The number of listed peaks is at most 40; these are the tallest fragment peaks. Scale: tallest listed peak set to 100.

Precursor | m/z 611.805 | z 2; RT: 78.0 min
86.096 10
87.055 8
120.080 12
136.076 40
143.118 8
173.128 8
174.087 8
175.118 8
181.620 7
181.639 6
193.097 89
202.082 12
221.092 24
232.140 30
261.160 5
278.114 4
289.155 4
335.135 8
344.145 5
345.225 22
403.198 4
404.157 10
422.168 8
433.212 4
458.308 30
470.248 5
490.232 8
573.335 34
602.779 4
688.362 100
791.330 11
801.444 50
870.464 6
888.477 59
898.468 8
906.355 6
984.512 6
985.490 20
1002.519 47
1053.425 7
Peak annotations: 86.096 immonium L/I, 87.055 immonium N, 136.076 immonium Y, 174.087 int NS-CO, 175.118 y1, 193.097 a2, 202.082 int NS, 221.092 b2, 232.140 y2, 278.114 int YN, 335.135 b3, 344.145 int LDD, 345.225 y3, 404.157 b4-H2O, 422.168 b4, 458.308 y4, 573.335 y5, 688.362 y6, 801.444 y7, 870.464 y8-H2O, 888.477 y8, 984.512 y9-H2O, 985.490 y9-NH3, 1002.519 y9
Leading candidate: GYNSLDDIIGR
Match probability: 99%
Modifications: none
Elemental formula: C52H83N15O19
Observed mass: 1221.595 Da
Peptide ends: one end was not made by the enzyme
Residues whose order the peaks leave open: G1-Y2

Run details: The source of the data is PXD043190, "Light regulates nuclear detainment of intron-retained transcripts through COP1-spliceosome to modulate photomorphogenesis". Organism of origin: Arabidopsis thaliana. Protein cleavage by trypsin. For these measurements the instrument was Orbitrap Fusion and fragmentation was done by HCD.